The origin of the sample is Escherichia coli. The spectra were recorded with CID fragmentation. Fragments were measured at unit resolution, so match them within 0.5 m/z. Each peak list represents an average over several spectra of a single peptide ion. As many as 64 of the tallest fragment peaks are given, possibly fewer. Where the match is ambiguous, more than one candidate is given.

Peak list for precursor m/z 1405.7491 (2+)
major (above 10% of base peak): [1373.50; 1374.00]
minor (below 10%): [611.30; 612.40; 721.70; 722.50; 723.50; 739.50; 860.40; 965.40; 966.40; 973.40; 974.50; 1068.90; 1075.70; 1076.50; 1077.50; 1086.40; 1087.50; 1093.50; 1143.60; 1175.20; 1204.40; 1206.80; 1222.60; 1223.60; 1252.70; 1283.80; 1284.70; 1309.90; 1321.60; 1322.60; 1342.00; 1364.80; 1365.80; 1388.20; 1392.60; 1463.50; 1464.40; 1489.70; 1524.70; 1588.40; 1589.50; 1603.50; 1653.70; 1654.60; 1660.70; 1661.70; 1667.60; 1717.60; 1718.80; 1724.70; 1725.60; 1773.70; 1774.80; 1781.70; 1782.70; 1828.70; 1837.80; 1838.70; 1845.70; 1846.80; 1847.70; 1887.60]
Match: VWIFKGEILGGM[Oxidation]AAVEQPEKPAAQPK
Confidence: near certain, 99%
Modified residues: oxidation on M12; Order taken from the database: V1-I3, F4-I8, G10-M12, P18-E19, P21-K26
Interpreted peaks: y6 at 611.30 | y6 iso1 at 612.40 | y7 at 739.50 | y9 at 965.40 | y9 iso1 at 966.40 | b8 at 973.40 | b8 iso1 at 974.50 | y10-NH3 at 1076.50 | y10-NH3 iso1 at 1077.50 | b9 at 1086.40 | b9 iso1 at 1087.50 | y23++ at 1206.80 | y11 at 1222.60 | y11 iso1 at 1223.60 | y12 at 1321.60 | y12 iso1 at 1322.60 | y14 at 1463.50 | y14 iso1 at 1464.40 | b16 at 1717.60 | y17 at 1724.70 | y17 iso1 at 1725.60 | y18 at 1837.80 | y18 iso1 at 1838.70 | b17 at 1845.70 | b17 iso1 at 1846.80